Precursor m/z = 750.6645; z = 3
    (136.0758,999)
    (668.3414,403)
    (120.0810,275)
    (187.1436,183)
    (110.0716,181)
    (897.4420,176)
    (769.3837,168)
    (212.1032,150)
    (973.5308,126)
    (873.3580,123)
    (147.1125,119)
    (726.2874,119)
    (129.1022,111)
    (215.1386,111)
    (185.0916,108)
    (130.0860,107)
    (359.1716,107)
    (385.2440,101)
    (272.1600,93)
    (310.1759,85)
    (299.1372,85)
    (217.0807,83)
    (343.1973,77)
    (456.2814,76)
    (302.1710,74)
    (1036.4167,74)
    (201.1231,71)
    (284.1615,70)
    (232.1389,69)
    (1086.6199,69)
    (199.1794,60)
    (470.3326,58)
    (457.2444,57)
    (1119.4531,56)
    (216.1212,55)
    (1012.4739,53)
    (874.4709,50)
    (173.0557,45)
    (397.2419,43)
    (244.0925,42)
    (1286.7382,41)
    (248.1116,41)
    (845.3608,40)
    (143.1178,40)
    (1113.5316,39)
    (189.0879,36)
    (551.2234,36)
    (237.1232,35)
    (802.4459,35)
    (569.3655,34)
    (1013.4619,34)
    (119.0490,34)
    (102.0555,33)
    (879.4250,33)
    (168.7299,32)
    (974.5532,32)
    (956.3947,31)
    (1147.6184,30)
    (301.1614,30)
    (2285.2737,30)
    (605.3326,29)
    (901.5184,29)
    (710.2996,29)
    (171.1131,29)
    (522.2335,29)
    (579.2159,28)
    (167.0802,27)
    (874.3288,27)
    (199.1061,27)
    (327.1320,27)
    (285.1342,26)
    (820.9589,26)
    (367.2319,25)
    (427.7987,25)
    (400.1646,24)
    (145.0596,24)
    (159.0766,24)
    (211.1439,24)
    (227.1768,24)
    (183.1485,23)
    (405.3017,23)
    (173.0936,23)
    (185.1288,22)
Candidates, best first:
#1 YYDHFFYTTDGATPNFYK, probability 0.99
PTMs: none | Formula: C109H136N22O31 | Theoretical neutral mass: 2248.9742 Da | Precursor error: -1.1 ppm | Share of listed intensity explained: 63% | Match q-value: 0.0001 | Precursor neutral mass: 2248.972 Da
Matched peaks: immonium H = 110.0716, immonium F = 120.0810, y(1)-18 = 129.1022, y(1)-17 = 130.0860, immonium Y = 136.0758, int(DG-28) = 145.0596, y(1) = 147.1125, int(TP-28) = 171.1131, int(DG) = 173.0557, int(AT) = 173.0936, int(TD-28) = 189.0879, int(TP) = 199.1061, int(PN) = 212.1032, int(TD) = 217.0807, int(DGA) = 244.0925, int(HF) = 285.1342, a(2) = 299.1372, y(2) = 310.1759, b(2) = 327.1320, int(PNF) = 359.1716, y(3) = 457.2444, int(PNFY) = 522.2335, a(4) = 551.2234, b(4) = 579.2159, y(5) = 668.3414, b(5) = 726.2874, y(6) = 769.3837, a(6) = 845.3608, b(6) = 873.3580, y(8)-18 = 879.4250, y(8) = 897.4420, y(9) = 1012.4739, b(7) = 1036.4167, y(10) = 1113.5316, b(8)-18 = 1119.4531

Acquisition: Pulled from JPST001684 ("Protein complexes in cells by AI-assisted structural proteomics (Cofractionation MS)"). The sample was prepared from Bacillus subtilis subsp. subtilis str. 168. Recorded for this sample: strain: 168. The peptides result from digestion with trypsin. MS instrument: Q Exactive.